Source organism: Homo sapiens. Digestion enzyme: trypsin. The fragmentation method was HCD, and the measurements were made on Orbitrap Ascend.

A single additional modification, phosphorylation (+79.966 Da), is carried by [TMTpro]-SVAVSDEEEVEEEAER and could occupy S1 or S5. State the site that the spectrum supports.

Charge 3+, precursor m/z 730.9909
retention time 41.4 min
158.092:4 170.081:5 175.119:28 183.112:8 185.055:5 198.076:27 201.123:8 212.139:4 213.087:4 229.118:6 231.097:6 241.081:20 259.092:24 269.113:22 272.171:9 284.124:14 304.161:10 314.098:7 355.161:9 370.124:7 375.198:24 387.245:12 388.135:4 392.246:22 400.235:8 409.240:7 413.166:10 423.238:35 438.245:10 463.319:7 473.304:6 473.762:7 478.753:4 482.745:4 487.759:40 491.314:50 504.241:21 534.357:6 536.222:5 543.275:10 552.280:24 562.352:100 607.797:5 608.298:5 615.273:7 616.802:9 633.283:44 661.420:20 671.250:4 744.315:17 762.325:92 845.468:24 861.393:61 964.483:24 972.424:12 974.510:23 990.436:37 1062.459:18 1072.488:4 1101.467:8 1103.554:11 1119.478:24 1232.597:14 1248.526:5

Evidence: b1 at 392.246, b2 at 491.314 and b3 at 562.352. Fits S5. Does not fit S1. The modified residue is S5: [TMTpro]-SVAVS[Phospho]DEEEVEEEAER.

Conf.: very strong
Identified fragments: 158.092: y1-17 | 175.119: y1 | 201.123: int EV-28 | 229.118: int EV | 231.097: int EE-28 | 241.081: int EE-18 | 259.092: int EE | 304.161: y2 | 370.124: int EEE-18 | 375.198: y3 | 388.135: int EEE | 392.246: b1 | 463.319: a2 | 473.304: b2-18 | 491.314: b2 | 504.241: y4 | 534.357: a3 | 562.352: b3 | 615.273: y5-18 | 633.283: y5 | 661.420: b4 | 744.315: y6-18 | 762.325: y6 | 845.468: b6-98 | 861.393: y7 | 972.424: y8-18 | 974.510: b7-98 | 990.436: y8 | 1072.488: b7 | 1101.467: y9-18 | 1103.554: b8-98 | 1119.478: y9 | 1232.597: b9-98 | 1248.526: y10